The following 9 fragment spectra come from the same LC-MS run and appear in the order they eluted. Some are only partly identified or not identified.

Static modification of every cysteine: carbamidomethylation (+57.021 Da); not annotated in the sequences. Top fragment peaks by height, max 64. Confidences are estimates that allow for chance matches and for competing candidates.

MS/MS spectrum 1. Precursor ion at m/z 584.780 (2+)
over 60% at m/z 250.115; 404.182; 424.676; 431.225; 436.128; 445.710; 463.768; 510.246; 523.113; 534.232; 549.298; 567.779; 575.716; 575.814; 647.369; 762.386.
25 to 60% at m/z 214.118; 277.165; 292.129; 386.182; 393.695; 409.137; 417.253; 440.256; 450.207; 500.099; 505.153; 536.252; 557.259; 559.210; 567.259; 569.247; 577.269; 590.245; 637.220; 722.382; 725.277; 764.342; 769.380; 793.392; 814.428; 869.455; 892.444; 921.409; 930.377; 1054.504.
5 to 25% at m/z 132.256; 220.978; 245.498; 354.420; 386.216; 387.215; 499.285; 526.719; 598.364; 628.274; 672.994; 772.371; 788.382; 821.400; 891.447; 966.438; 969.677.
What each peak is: none made
Candidates: no reliable match

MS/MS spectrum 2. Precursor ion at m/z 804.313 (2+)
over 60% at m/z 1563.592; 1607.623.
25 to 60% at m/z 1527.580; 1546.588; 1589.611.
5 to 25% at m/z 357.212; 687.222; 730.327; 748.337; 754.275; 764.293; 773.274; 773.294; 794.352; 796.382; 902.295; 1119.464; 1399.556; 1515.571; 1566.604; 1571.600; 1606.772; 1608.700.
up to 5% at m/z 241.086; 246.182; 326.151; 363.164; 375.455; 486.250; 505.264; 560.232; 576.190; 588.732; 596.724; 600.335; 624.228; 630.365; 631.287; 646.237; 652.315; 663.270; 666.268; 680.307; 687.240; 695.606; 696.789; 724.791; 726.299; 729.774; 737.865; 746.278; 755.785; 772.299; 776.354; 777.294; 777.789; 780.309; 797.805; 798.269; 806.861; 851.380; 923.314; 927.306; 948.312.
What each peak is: none made
Candidates: not identified

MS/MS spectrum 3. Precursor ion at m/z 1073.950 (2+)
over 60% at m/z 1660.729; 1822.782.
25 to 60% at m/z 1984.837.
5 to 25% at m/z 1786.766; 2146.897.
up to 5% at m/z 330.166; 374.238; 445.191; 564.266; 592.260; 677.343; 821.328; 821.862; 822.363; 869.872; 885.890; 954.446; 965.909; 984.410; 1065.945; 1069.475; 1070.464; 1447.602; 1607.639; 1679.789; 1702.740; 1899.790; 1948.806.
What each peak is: none made
Candidates: unassigned

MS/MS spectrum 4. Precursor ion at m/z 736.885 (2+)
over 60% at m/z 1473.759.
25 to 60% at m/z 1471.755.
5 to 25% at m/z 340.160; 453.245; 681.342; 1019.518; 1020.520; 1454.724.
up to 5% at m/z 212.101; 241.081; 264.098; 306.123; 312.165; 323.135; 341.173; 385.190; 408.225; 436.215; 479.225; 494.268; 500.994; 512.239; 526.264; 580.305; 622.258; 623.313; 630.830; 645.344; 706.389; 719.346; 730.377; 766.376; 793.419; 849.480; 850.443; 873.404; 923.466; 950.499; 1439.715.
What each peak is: none made
Candidates: no confident match

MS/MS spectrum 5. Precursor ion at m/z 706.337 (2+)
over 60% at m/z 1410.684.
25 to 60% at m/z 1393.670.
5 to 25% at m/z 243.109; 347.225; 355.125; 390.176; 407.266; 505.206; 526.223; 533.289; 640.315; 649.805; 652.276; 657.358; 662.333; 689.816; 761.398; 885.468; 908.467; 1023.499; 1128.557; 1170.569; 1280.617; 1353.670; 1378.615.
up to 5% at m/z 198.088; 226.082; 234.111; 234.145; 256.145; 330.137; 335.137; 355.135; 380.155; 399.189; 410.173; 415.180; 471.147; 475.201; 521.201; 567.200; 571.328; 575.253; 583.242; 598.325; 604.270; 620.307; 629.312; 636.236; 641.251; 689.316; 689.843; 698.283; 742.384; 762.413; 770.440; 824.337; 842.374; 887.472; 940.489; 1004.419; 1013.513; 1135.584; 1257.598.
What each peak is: none made
Candidates: unassigned
Several fragments fit a peptide of similar m/z: GPQNEDISYFIK (2+, m/z 705.85): y(3) 407.266, b(5) 526.223, b(6) 641.251, y(5) 657.358, y(6) 770.440, y(7) 885.468, y(9) 1128.557, y(11) 1353.670

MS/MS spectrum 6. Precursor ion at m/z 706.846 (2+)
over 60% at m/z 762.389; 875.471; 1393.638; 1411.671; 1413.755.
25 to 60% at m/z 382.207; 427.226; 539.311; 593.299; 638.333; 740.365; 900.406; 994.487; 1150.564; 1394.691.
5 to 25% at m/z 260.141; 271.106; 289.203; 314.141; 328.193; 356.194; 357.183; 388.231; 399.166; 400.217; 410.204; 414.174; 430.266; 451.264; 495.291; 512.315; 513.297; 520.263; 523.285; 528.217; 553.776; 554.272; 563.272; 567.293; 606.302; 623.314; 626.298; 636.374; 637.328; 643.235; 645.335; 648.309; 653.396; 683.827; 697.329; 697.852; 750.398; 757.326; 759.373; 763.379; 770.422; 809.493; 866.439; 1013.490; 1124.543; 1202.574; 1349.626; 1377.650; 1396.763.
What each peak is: {"b(4)-H2O": 382.207, "b(4)": 400.217, "b(5)-H2O": 495.291, "b(5)": 513.297, "y(5)": 593.299, "precursor-H2O++": 697.852, "y(6)": 740.365, "y(7)": 900.406, "y(8)": 1013.490}
Candidates:
* ATLNICFPYTGR (confidence 65%)
* other (confidence 35%)

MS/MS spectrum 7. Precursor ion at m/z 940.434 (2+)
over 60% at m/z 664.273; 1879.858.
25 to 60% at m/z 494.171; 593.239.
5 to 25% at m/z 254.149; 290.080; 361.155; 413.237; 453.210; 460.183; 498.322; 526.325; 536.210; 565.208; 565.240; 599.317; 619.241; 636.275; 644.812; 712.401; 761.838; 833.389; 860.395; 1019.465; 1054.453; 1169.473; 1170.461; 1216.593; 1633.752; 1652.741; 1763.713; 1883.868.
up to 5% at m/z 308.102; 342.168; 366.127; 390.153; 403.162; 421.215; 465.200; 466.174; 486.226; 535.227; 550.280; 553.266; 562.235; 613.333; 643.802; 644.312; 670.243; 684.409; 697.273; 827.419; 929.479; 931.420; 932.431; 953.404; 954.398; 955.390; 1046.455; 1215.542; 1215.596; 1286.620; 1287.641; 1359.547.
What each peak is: none made
Candidates: no confident match

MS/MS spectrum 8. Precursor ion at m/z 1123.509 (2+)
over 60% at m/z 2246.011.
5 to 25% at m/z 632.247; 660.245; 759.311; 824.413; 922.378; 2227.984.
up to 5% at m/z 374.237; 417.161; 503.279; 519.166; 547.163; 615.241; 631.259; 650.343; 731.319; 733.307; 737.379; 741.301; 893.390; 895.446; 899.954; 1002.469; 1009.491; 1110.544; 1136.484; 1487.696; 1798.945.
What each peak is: none made
Candidates: no reliable match

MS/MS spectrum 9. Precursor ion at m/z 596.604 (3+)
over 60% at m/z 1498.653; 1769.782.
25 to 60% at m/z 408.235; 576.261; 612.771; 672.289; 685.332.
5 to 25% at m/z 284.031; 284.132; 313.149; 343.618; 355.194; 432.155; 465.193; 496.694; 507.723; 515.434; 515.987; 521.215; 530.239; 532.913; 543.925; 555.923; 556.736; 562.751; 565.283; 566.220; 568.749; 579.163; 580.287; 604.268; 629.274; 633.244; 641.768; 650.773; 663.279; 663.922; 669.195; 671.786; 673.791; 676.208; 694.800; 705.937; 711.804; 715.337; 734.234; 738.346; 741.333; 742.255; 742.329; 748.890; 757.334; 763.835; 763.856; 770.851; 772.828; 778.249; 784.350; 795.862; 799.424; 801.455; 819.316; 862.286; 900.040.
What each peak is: none made
Candidates: unidentified

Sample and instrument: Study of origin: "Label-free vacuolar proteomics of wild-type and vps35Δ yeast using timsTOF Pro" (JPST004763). The biological source of the sample is Saccharomyces cerevisiae. Isolated vacuoles digested with the iST kit; label-free DDA-PASEF on a timsTOF Pro; searched against UniProt yeast with PEAKS Studio X at 1% FDR. Conditions of this sample: strain: BY4741; material: isolated vacuoles; genotype: vps35 deletion; time: stationary phase. Proteins were digested with trypsin. Note that the instrument was timsTOF Pro.